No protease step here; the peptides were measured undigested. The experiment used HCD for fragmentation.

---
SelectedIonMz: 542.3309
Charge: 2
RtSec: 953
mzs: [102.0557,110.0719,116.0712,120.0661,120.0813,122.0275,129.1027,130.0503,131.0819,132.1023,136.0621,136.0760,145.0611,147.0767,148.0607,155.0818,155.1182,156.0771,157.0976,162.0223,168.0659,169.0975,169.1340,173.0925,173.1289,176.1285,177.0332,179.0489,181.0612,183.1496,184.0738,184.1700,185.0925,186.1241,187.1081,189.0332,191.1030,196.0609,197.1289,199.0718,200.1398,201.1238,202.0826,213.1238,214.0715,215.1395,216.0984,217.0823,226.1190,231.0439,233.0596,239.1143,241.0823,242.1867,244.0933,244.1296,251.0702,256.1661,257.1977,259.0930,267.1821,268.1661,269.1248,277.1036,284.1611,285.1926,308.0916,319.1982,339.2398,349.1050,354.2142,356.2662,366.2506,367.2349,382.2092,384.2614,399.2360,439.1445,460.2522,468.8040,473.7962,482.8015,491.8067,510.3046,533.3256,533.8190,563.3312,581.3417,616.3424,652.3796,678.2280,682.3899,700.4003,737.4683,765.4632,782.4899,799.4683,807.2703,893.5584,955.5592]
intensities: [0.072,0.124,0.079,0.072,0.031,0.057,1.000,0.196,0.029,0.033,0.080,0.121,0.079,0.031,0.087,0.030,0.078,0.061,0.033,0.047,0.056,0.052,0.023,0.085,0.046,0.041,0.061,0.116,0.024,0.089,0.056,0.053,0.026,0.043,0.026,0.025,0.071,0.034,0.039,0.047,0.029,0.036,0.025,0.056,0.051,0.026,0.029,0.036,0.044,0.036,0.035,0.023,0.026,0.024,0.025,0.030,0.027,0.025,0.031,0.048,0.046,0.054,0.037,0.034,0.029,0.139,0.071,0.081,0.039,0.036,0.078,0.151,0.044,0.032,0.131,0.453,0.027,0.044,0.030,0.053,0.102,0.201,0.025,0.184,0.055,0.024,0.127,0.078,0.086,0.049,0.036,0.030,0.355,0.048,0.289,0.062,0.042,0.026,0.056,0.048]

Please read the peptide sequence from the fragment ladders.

Precursor (2+) at m/z 542.3309: neutral mass 1082.647 Da.

y ladder from the C-terminus, baseline water + proton = 19.018:
y1 120.0661: +101.0483 = T
y2 191.1030: +71.0369 = A
y3 319.1982: +128.0952 = K
y(n) 700.4003: +381.2021 = a gap (residues unknown)
y(n) 799.4683: +99.0680 = V
y(n) 955.5592: +156.0909 = a gap (could be R, or G + V, in either order)
Step from the last y ion to MH+: 128.10 = K

b fragments, read from the N-terminus, starting with one proton (1.007):
b2 186.1241: +185.1168 = a gap (could be G + K, in either order)
b3 285.1926: +99.0685 = V
b4 384.2614: +99.0688 = V
b(n) 652.3796: +268.1182 = a gap (could be H + M, in either order)
b(n) 765.4632: +113.0836 = L/I
b(n) 893.5584: +128.0952 = K
From the end of the b ladder to the whole peptide (MH+, less water): 172.09 = a gap (could be A + T, in either order)

b 186.1241 plus y 955.5592 differs from the neutral mass plus two protons by 57.02 = G

That gives KGVV<268.1182>LKAT; these steps do not settle the rest. Leu and Ile weigh the same, so both are written L.

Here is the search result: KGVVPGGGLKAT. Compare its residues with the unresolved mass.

PGGG accounts for the 268.1182 gap (calc. 268.117).
The whole peptide comes to 1082.645 Da, against 1082.647 measured.

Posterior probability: 0.99
Fragment matches: 102.06 y1-H2O+, 120.07 y1+, 169.10 b2-NH3+, 173.09 y2-H2O+, 186.12 b2+, 191.10 y2+, 256.17 GVV internal, 257.20 a3+, 267.18 b3-H2O+, 268.17 b3-NH3+, 269.12 PGGG internal, 285.19 b3+, 319.20 y3+, 356.27 a4+, 366.25 b4-H2O+, 367.23 b4-NH3+, 382.21 PGGGL internal, 384.26 b4+, 473.80 b11-H2O++, 482.80 b11++, 510.30 PGGGLK internal, 533.33 prec-H2O++, 533.82 prec-NH3++, 652.38 b8+, 682.39 y8-H2O+, 700.40 y8+, 737.47 a9+, 765.46 b9+, 799.47 y9+, 893.56 b10+, 955.56 y11+